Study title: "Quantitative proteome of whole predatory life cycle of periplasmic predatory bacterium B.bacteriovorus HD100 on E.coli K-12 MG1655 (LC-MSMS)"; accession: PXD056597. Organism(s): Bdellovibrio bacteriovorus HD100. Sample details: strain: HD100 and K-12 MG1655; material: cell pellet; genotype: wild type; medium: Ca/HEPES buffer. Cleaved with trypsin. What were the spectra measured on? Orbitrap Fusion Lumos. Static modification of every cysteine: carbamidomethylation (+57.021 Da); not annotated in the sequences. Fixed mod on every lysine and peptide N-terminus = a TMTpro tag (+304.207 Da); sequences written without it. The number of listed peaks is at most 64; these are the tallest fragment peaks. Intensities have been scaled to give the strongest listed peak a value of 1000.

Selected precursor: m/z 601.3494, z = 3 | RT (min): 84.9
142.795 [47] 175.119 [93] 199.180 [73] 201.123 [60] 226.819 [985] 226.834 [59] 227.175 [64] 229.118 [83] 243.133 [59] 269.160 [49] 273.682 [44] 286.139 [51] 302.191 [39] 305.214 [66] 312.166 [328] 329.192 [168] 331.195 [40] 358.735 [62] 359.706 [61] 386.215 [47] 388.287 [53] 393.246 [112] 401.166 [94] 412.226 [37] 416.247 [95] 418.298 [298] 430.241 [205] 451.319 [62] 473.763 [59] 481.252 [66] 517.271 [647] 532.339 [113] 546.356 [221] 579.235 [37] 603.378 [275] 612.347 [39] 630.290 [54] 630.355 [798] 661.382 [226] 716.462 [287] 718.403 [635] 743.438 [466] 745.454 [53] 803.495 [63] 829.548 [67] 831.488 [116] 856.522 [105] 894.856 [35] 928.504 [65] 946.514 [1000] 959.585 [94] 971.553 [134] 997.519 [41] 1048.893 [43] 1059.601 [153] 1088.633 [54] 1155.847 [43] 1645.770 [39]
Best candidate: LQDGIDILISTPGR
Confidence: 0.99
PTMs: only the fixed ones
Elemental formula: C73[13C]7H137N19[15N]2O25
Monoisotopic mass: 1801.0270 Da
Error: -0.4 ppm
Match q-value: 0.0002
Identified fragments:
175.12 y1
199.18 int. IL-CO
201.12 int. IS
227.18 int. IL
229.12 int. ID
286.14 int. DGI
305.21 cleaved tag
312.17 y3-NH3
329.19 y3
401.17 int. DGID
412.23 y4-H2O
418.30 b1
430.24 y4
517.27 y5
546.36 b2
612.35 y6-H2O
630.36 y6
661.38 b3
718.40 b4
743.44 y7
803.50 a5
831.49 b5
856.52 y8
928.50 b6-H2O
946.51 b6
971.55 y9
1059.60 b7